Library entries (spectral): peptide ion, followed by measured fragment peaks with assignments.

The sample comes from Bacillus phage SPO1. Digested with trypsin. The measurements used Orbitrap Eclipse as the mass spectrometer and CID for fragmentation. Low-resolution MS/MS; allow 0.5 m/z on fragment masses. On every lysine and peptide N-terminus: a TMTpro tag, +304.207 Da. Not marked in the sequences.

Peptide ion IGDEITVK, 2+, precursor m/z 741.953
246.1(499), 305.0(158), 390.1(139) "a1", 418.1(268) "b1", 424.4(125), 451.1(746) "y1", 499.9(100), 550.0(287) "y2", 562.5(176), 590.1(647) "b3",
612.0(99), 614.9(109), 626.9(150), 648.8(98), 651.3(545) "y3", 652.2(205) "y3 iso1", 660.2(106), 661.3(184), 662.1(184), 682.7(102),
690.8(125), 691.8(157), 708.5(194), 709.0(140), 710.0(999), 710.7(99), 711.9(106), 717.6(108), 718.9(382) "b4", 719.4(316),
720.2(611), 723.8(219), 732.4(118), 733.2(206), 762.2(117), 765.1(272), 783.7(104), 832.1(556) "b5", 875.2(100) "y5-H2O", 886.5(152),
893.2(533) "y5", 894.4(106), 933.2(178) "b6", 936.9(192), 938.3(100), 1014.5(229), 1032.1(250) "b7", 1036.3(402), 1065.3(405) "y7", 1066.3(149) "y7 iso1",
1108.1(177), 1179.0(108), 1238.3(607), 1253.3(106), 1254.4(151), 1321.4(157), 1322.4(476), 1323.4(401), 1324.3(294), 1325.4(288),
1326.4(804), 1327.4(758), 1328.4(792), 1329.3(413)
Probability correct: 0.95

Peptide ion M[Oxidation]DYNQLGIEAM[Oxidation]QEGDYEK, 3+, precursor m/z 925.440
388.1(70), 451.2(919) "y1", 476.0(108), 486.6(151) "b5^2+", 542.9(79), 571.6(114) "b7^2+", 580.1(638) "y2", 581.2(104) "y2 iso1", 586.7(89) "y7^2+", 628.2(354) "b8^2+",
660.2(146) "y8^2+", 692.7(111) "b9^2+", 695.8(122) "y9^2+", 728.2(90) "b10^2+", 743.1(246) "y3", 743.9(152), 760.1(215) "y10^2+", 777.1(90), 812.4(65), 816.8(68) "y11^2+",
826.0(72) "b4-H2O", 845.2(257) "y12^2+", 865.5(155) "b12^2+", 871.5(410), 872.3(126), 887.8(74), 892.0(71), 892.5(66), 893.1(62), 901.5(67) "y13^2+",
902.6(78), 904.0(214), 907.0(114), 907.8(98), 913.4(68), 915.3(265) "y5", 916.3(61) "y5 iso1", 930.6(493) "b13^2+", 939.8(162), 947.0(87),
972.1(323) "b5", 1007.8(68), 1016.5(284) "b15^2+", 1044.1(229) "y6", 1069.2(112), 1070.0(65), 1084.3(220), 1085.1(373) "b6", 1086.2(181) "b6 iso1", 1089.0(92) "b16-H2O^2+",
1098.0(880) "b16^2+", 1142.1(64) "b7", 1162.4(999) "b17^2+", 1173.0(62), 1239.1(77), 1255.3(540) "b8", 1256.4(331) "b8 iso1", 1257.6(67), 1384.3(227) "b9", 1385.4(188) "b9 iso1",
1455.2(111), 1520.3(89), 1602.4(128) "b11", 1603.4(68) "b11 iso1"
Probability correct: 0.99